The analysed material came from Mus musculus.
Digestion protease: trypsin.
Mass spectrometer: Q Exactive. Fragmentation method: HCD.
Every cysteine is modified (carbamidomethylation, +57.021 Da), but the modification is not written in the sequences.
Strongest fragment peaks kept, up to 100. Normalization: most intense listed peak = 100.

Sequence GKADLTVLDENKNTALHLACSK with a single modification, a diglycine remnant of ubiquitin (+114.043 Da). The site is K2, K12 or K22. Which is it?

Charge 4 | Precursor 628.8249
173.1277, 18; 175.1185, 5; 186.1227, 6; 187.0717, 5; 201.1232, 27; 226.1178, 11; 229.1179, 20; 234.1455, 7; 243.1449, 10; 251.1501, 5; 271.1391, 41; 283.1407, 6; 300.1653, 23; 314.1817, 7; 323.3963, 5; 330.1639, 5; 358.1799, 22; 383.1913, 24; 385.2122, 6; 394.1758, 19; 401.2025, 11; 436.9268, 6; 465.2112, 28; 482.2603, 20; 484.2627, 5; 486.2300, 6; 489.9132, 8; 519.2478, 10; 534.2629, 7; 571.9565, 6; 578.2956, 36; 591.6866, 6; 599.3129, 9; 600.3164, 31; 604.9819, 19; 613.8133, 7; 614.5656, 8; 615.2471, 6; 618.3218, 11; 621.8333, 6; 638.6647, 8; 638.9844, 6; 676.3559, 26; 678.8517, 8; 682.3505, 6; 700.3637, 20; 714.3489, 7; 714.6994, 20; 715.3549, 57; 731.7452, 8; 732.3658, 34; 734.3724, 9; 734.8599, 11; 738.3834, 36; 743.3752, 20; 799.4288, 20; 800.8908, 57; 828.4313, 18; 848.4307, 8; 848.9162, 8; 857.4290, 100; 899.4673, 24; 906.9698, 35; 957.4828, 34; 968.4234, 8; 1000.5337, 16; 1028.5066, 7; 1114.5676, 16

What is seen for y20+++ at 738.3834, y14++ at 800.8908 and y15++ at 857.4290 fits K2 and does not fit K12. The signal assigned to y6 at 715.3549, y14++ at 800.8908 and y15++ at 857.4290 is compatible with K2 and not with K22. Position of the modification: K2. Written out: GK(+114.04)ADLTVLDENKNTALHLACSK.

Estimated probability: 0.99
Assignments:
ion	m/z
int TV-CO	173.13
int AD	187.07
int TV	201.12
int DL	229.12
y2	234.15
int NK	243.14
int LH	251.15
b2-NH3	283.14
b2	300.17
int K(+114.04)A	314.18
int DLT	330.16
y6++	358.18
y3	394.18
int ADLT	401.20
y4	465.21
b4	486.23
y14+++	534.26
y15+++	571.96
y5	578.30
b5	599.31
y16+++	604.98
y21++++	614.57
y11++	621.83
y17+++	638.66
y18+++	676.36
y12++	678.85
b6-H2O	682.35
b6	700.36
y19+++	714.70
y6	715.35
y13-H2O++	734.37
y13-NH3++	734.86
y20+++	738.38
y13++	743.38
b7	799.43
y14++	800.89
y7	828.43
y15-H2O++	848.43
y15-NH3++	848.92
y15++	857.43
y8	899.47
y16++	906.97
y17++	957.48
y9	1000.53
y10	1114.57